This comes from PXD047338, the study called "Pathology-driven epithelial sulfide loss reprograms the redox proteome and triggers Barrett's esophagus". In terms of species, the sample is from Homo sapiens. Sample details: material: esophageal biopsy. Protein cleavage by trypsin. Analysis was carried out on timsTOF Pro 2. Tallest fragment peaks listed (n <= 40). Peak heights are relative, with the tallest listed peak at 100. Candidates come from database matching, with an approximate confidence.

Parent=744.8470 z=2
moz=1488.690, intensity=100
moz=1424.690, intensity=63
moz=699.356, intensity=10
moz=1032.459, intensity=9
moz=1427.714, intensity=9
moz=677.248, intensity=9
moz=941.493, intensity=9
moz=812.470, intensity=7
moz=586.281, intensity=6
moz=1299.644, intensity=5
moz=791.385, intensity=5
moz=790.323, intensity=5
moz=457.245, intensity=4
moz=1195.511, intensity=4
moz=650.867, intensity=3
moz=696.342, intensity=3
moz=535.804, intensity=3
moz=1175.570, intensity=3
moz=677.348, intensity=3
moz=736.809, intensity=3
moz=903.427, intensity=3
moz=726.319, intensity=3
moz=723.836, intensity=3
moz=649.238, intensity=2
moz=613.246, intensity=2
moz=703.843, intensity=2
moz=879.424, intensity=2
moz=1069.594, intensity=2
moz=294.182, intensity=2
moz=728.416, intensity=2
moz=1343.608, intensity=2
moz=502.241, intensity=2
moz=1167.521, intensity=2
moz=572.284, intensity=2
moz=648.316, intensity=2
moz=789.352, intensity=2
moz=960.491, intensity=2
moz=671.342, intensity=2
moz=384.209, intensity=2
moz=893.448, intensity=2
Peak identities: y2 at 294.182; y3 at 457.245; y4 at 586.281; y6 at 812.470; y7 at 941.493; y8 at 1069.594; y10 at 1299.644; b5 at 677.248; b6 at 790.323; b7 at 903.427; b8 at 1032.459; b9 at 1195.511; b5-64 at 613.246; a9 at 1167.521; prec at 1488.690
Match: [Acetyl]-M[Oxidation]DDKELIEYFK (firm)
Modifications: acetylation on the N-terminus and oxidation on M1
Formula: C67H101N13O23S
Calculated mass: 1487.6854 Da
Bonds covered: 8 of 10
Species: Homo sapiens
Neutral mass: 1487.679 Da
Residues the ladder does not order: F10-K11